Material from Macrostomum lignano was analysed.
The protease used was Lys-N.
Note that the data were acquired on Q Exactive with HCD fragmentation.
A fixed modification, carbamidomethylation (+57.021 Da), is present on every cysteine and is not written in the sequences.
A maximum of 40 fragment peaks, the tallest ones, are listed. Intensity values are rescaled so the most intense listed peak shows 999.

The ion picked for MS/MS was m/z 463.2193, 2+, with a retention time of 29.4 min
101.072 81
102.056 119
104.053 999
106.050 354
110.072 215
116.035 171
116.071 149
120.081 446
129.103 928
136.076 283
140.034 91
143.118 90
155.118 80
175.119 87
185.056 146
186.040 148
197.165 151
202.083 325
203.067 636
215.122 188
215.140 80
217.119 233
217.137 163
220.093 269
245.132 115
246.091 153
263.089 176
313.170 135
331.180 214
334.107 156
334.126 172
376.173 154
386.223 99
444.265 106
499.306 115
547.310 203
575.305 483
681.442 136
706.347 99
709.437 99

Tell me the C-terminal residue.
S (serine).

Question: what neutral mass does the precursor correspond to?
M = (m/z − 1.00728) × 2 = 924.424 Da.

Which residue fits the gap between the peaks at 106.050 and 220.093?
The interval measures 114.043 and matches asparagine (N), residue mass 114.043.

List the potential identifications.
KAMMIMNS
Conf.: 0.99
Also possible: none in contention

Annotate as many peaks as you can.
immonium M = 104.053 | y1 = 106.050 | y2-H2O = 202.083 | y2-NH3 = 203.067 | int. MI-CO = 217.137 | y2 = 220.093 | int. MI = 245.132 | int. MN = 246.091 | int. MM = 263.089 | b3-H2O = 313.170 | b3 = 331.180 | y3-NH3 = 334.107 | int. AMM = 334.126 | int. MMI = 376.173 | a5 = 547.310 | b5 = 575.305 | b6 = 706.347

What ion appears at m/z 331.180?
m/z 331.180, ion b3, the first 3 residues (KAM), charge 1+.

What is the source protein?
Histone H2B (A0A1I8IDS8), residues 272 to 279; it is shared, with other genes numbering 7.